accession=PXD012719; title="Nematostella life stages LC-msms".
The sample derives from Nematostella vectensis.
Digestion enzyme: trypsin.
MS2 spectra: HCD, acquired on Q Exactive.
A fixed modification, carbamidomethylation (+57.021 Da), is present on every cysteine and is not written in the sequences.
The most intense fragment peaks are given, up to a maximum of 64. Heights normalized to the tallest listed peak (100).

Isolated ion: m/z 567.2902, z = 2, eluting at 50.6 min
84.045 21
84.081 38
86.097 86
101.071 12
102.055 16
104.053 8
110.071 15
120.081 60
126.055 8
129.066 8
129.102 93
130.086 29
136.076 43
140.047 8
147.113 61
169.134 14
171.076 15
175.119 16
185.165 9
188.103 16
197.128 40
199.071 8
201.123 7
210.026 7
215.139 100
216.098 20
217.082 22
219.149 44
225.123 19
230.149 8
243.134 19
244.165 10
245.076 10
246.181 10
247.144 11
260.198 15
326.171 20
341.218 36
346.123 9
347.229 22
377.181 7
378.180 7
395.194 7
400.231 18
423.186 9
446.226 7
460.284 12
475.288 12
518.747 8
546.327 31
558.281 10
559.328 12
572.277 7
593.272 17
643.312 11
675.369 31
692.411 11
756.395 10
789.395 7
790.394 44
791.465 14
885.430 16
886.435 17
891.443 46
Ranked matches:
#1 ELTDEAQTVK - 99%
Modifications: none
Elemental formula: C47H80N12O20
Monoisotopic mass: 1132.5612 Da
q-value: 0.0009
Source protein: NSFL1 cofactor p47 (NEMVEDRAFT_v1g113586, A7SCW2)
Location: 374-383
Species: Nematostella vectensis
Order not shown by the fragments: E1-L2
What each peak is:
84.045,imm. E-H2O
84.081,imm. K-NH3
86.097,imm. L/I
101.071,imm. Q
102.055,a1
129.102,y1-H2O
130.086,y1-NH3
147.113,y1
199.071,int TD-H2O
201.123,int TV
215.139,a2
217.082,int TD
225.123,b2-H2O
243.134,b2
245.076,int DE
246.181,y2
326.171,b3-H2O
346.123,int TDE
347.229,y3
446.226,y8^2+
475.288,y4
546.327,y5
558.281,parent-H2O^2+
675.369,y6
790.394,y7
891.443,y8